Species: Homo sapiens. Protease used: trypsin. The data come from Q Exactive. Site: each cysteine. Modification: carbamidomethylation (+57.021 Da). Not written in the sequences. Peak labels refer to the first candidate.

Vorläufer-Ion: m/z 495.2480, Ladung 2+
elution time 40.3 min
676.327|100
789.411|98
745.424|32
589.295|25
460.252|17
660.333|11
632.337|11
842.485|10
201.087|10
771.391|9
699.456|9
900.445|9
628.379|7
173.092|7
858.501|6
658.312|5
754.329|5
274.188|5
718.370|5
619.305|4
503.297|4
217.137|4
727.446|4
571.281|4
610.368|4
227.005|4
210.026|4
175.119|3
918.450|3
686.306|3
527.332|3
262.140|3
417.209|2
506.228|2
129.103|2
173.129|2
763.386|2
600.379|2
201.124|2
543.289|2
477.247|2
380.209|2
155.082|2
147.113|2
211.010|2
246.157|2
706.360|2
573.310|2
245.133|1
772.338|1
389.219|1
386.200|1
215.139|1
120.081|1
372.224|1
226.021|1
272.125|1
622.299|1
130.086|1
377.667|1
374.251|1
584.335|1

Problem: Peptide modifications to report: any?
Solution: Yes - deamidation on Q7.

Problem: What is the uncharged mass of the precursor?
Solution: Take the m/z, subtract 1.00728, multiply what remains by 2, and you get 988.481 Da.

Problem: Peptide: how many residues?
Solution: It contains 9 residues.

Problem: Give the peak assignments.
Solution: y1 = 175.119 | y2 = 274.188 | y4 = 460.252 | y5 = 589.295 | y6 = 676.327 | y7 = 789.411 | y8 = 918.450 | b2 = 201.087 | y3-NH3 = 386.200 | y5-H2O = 571.281 | y6-H2O = 658.312 | y8-H2O = 900.445 | a2 = 173.092 | int LS-CO = 173.129 | int LS = 201.124

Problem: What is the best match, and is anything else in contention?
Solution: AELSEGQ(+0.98)VR
Confidence in the match: very strong

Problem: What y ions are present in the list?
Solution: y1, y2, y4, y5, y6, y7 and y8.

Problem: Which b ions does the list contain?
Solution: b2.

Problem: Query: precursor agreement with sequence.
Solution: The theoretical m/z is 495.2485, which gives an error of -1.1 ppm.